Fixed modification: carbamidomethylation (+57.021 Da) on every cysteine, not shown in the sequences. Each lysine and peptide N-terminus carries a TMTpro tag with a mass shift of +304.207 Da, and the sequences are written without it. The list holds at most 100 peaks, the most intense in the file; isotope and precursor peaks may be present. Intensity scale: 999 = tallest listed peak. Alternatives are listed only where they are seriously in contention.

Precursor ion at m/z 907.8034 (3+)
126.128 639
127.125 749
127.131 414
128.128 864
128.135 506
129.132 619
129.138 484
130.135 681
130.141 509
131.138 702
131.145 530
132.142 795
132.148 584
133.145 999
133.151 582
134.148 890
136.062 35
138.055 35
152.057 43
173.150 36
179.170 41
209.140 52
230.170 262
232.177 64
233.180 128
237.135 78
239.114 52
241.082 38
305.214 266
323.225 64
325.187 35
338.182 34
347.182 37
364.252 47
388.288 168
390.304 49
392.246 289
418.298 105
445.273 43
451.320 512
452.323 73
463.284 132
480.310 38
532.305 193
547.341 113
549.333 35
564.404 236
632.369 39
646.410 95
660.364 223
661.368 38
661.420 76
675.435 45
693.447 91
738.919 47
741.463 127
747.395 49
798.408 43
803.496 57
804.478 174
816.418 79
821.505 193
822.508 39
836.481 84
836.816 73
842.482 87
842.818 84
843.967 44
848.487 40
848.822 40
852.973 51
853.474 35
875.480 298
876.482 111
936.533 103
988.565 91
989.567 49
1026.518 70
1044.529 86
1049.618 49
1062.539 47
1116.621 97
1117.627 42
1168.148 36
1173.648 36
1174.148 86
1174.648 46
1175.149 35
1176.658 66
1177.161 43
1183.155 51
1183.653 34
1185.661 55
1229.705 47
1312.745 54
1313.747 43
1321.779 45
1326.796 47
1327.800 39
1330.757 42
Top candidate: SASQS(ph)S(ph)LDKLDQELK 98%
Molecular formula: C92[13C]21H194N22[15N]6O43P2
Error: +1.0 ppm
Explained intensity: 77%
Bonds covered: 9 of 14
Source protein: C-Jun-amino-terminal kinase-interacting protein 4 (Spag9, Q58A65)
Location: 728-742
Peak identities:
451.32: y_1
564.40: y_2
693.45: y_3
821.51: y_4
936.53: y_5
1049.62: y_6
741.46: y_7++
392.25: b_1
463.28: b_2
675.44: y_3-H2O
803.50: y_4-H2O
804.48: y_4-NH3
445.27: b_2-H2O
532.31: b_3-H2O
660.36: b_4-H2O
747.40: b_5-H3PO4
364.25: a_1
661.42: int LDK
305.21: tag ion
126.13: reporter
127.13: reporter
127.13: reporter
128.13: reporter
128.14: reporter
129.13: reporter
129.14: reporter
130.14: reporter
130.14: reporter
131.14: reporter
131.15: reporter
132.14: reporter
132.15: reporter
133.15: reporter
133.15: reporter
134.15: reporter
452.32: y_1 iso1
661.37: b_4-H2O iso1
822.51: y_4 iso1

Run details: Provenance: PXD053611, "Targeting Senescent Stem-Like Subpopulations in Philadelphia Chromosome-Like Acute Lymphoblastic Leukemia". The sample was sourced from Mus musculus. Cells were lysed, digested, desalted and labelled with TMT16, then pooled. The pool was separated by high-pH HPLC into 40 fractions concatenated to 20. Phosphopeptides were enriched with TiO2 and analysed on a Q Exactive HF. Proteolysis: trypsin. MS/MS on Q Exactive HF, fragmentation by HCD.